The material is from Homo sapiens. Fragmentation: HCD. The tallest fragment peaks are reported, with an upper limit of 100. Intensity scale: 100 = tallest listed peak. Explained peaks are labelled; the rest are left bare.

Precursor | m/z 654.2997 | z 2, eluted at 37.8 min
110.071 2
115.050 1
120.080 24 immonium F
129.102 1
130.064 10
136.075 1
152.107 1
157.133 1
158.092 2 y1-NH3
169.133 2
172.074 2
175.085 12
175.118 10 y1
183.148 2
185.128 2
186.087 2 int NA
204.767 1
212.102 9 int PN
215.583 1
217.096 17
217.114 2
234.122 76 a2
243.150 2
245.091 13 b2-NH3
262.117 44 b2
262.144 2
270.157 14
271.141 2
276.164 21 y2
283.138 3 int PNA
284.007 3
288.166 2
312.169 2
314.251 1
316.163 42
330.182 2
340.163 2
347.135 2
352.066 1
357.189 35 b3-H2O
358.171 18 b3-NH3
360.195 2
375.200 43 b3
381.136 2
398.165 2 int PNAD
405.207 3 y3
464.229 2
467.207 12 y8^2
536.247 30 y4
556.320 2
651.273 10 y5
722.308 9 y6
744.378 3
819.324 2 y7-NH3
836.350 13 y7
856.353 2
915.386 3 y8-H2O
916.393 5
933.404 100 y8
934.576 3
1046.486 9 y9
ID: NFLPNADMETR [almost certain]
Modifications: none
Explained intensity: 76%
Bonds covered: 9 of 10
Source protein: Ubiquitin carboxyl-terminal hydrolase 9X (USP9X, Q93008)